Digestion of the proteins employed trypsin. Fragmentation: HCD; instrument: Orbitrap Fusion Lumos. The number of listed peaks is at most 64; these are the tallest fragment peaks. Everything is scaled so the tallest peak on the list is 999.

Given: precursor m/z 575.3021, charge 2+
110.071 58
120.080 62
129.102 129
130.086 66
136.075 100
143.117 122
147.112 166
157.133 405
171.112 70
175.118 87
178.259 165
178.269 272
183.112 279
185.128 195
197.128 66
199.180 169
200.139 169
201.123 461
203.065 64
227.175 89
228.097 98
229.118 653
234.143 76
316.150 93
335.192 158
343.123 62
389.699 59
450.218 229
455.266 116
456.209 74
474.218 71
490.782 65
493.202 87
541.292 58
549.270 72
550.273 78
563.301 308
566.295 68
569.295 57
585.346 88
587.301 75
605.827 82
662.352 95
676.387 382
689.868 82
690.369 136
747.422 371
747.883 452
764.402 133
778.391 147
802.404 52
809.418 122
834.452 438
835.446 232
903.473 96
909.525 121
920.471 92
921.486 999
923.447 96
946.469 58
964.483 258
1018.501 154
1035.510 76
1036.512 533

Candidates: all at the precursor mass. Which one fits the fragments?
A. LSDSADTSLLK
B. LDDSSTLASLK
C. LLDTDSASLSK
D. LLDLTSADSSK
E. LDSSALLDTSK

The answer is LDSSALLDTSK, option E.

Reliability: high, 99%
Annotated peaks: 921.486: y9, 229.118: b2, 1036.512: y10, 201.123: a2, 834.452: y8, 157.133: internal AL-CO, 676.387: y6, 747.422: y7, 563.301: y5, 450.218: y4, 185.128: internal AL, 199.180: internal LL-CO, 147.112: y1, 335.192: y3, 1018.501: y10-H2O, 129.102: y1-H2O, 903.473: y9-H2O, 316.150: b3, 227.175: internal LL, 234.143: y2, 587.301: b6, 456.209: b5-H2O, 474.218: b5, 566.295: prec-H2O^2, 130.086: y1-NH3, 203.065: internal DS, 569.295: b6-H2O